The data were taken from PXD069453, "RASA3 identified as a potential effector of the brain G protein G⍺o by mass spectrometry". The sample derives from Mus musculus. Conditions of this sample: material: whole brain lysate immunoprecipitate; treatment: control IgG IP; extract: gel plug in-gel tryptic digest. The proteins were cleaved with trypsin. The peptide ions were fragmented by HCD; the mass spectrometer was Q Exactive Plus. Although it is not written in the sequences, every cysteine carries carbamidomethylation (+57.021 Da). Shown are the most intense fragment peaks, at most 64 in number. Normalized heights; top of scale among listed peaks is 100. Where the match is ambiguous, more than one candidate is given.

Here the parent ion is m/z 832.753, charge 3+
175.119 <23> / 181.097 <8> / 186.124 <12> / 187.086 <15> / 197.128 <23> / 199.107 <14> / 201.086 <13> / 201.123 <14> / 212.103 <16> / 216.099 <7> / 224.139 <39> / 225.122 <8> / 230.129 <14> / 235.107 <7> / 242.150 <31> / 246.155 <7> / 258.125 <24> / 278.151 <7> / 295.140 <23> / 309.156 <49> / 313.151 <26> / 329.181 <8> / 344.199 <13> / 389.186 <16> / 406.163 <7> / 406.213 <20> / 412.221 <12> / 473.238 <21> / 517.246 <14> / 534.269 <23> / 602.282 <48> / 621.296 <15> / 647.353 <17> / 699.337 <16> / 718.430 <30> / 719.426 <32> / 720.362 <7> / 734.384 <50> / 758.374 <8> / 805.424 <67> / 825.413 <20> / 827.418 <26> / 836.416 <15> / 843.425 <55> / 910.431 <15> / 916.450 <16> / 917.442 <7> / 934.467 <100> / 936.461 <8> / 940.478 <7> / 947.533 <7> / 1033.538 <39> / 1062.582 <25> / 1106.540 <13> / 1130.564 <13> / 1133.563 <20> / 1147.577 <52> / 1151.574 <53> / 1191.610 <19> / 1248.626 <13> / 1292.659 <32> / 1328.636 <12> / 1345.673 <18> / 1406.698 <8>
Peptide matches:
* [+42.0106]-AKPVFEEPPNPTNVEASLQQMK | 80%
* something unlisted | 20%
Precursor neutral mass: 2495.237 Da
Peak annotations: 181.097: PT-18 internal, 197.128: PV internal, 199.107: PT internal, 201.086: EA internal, 201.123: SL internal, 212.103: PN internal, 216.099: TN internal, 224.139: b(2)-18, 225.122: b(2)-17, 242.150: b(2), 278.151: y(2), 295.140: NPT-18 internal, 309.156: PPN internal, 313.151: NPT internal, 329.181: SLQ internal, 344.199: PVF internal, 389.186: y(3)-17, 406.163: FEE internal, 406.213: y(3), 412.221: PTNV internal, 473.238: PVFE internal, 517.246: y(4)-17, 534.269: y(4), 602.282: PVFEE internal, 621.296: PPNPTN internal, 647.353: y(5), 699.337: PVFEEP internal, 734.384: y(6), 805.424: y(7), 825.413: b(7)-18, 827.418: y(15)(2+), 843.425: b(7), 916.450: y(8)-18, 917.442: y(8)-17, 934.467: y(8), 940.478: b(8), 1033.538: y(9), 1133.563: b(10)-18, 1147.577: y(10), 1151.574: b(10), 1248.626: b(11), 1345.673: y(12)